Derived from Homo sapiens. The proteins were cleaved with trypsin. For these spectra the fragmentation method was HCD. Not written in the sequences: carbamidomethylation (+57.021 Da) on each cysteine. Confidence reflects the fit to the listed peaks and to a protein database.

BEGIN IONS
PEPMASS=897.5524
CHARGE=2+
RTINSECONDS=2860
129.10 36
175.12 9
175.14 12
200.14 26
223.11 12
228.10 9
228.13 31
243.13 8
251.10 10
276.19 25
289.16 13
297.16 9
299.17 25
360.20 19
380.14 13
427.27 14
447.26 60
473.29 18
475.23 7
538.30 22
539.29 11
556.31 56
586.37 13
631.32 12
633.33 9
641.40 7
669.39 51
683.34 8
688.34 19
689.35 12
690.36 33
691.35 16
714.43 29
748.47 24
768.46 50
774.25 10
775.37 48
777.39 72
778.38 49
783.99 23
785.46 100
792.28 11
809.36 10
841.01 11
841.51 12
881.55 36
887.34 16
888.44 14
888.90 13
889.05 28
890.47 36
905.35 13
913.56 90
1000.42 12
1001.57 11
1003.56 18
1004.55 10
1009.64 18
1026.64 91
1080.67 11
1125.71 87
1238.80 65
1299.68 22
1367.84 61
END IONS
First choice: LNAKEIVLKAQILAGGR (prob. 0.99)
Mods: none
Formula: C80H144N24O22
Precursor error: +0.9 ppm
Matched intensity: 61%
Source protein: Succinate--CoA ligase [GDP-forming] subunit beta, mitochondrial (SUCLG2, Q96I99)
Observed mass: 1793.090 Da
Residues the ladder does not order: none
Matched peaks:
mz,ion
785.46,y8
1026.64,y10
913.56,y9
1125.71,y11
1238.80,y12
1367.84,y13
556.31,b5
669.39,b6
768.46,b7
881.55,b8
228.13,b2
714.43,y7
889.05,precursor-NH3++
200.14,a2
299.17,b3
748.47,y14++
783.99,y15++
538.30,b5-H2O
360.20,y4
1009.64,b9
473.29,y5
427.27,b4
289.16,y3
586.37,y6
841.51,y16++ 13C
1080.67,b10
539.29,b5-NH3
841.01,y16++
175.12,y1
243.13,int. EI
641.40,a6